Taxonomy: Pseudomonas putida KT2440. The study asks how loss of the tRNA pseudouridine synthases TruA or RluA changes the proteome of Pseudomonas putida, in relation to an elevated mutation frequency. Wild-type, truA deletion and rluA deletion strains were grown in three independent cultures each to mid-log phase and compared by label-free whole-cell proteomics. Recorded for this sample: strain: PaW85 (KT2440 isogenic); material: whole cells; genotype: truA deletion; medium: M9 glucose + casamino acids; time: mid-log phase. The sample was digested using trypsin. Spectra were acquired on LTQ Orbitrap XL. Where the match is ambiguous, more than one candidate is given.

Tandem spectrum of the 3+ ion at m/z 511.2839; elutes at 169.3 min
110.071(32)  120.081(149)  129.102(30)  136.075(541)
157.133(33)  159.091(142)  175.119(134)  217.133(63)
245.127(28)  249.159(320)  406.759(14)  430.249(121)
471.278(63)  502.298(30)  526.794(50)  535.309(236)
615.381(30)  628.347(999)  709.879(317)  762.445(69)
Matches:
  LYWQELIRPSAR (confidence 0.99)
Molecular formula: C71H110N20O18
Calculated mass: 1530.8307 Da
Explained intensity: 83%
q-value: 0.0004
Protein's organism: Pseudomonas putida
Measured neutral mass: 1530.830 Da
Identified fragments:
ion	m/z
imm Y	136.08
imm W	159.09
y_1	175.12
a_2	249.16
y_7^2+	406.76
y_8^2+	471.28
y_9-17^2+	526.79
y_9^2+	535.31
y_10^2+	628.35
y_11^2+	709.88